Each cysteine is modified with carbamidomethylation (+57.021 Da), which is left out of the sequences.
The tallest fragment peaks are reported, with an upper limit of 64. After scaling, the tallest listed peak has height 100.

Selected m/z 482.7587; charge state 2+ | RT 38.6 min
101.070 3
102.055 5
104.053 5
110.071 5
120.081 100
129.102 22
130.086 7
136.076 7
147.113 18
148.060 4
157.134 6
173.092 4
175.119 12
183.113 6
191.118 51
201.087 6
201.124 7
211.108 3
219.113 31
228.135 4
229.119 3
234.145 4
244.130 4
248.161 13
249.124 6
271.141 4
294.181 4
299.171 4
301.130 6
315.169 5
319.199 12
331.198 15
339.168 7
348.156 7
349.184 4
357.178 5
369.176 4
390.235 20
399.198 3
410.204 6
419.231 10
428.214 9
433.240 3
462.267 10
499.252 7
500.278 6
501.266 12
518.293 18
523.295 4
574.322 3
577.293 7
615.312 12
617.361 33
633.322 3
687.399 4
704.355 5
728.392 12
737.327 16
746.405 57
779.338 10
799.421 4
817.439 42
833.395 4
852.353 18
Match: FAEVQAATK (prob. 0.99)
Formula: C43H69N11O14; Calculated monoisotopic mass: 963.5025 Da; Mass error: +0.3 ppm; Protein match: Elongation factor 1-gamma (g.16936, A0A1B6GUQ3); Order not fixed by the main ion series: none
Assignments: 101.070: Q immonium, 102.055: E immonium, 120.081: F immonium, 129.102: y1-H2O, 130.086: y1-NH3, 147.113: y1, 173.092: internal AT, 191.118: a2, 201.087: internal AE, 201.124: internal EV-CO, 211.108: internal EV-H2O, 219.113: b2, 228.135: internal VQ, 229.119: internal EV, 244.130: internal AAT, 248.161: y2, 271.141: internal QAA, 299.171: internal VQA, 319.199: y3, 339.168: internal EVQ-H2O, 348.156: b3, 357.178: internal EVQ, 390.235: y4, 428.214: internal AEVQ, 500.278: y5-H2O, 501.266: y5-NH3, 518.293: y5, 617.361: y6, 728.392: y7-H2O, 746.405: y7, 817.439: y8

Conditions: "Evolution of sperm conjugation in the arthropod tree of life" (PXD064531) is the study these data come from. Sample details: organism: Cuerna striata; material: spermatostyles (pooled from several males); extract: SDS-PAGE gel slice, in-gel tryptic digest; fraction: gel slice 2. The proteins underwent trypsin digestion. Note that the instrument was Orbitrap Fusion Lumos.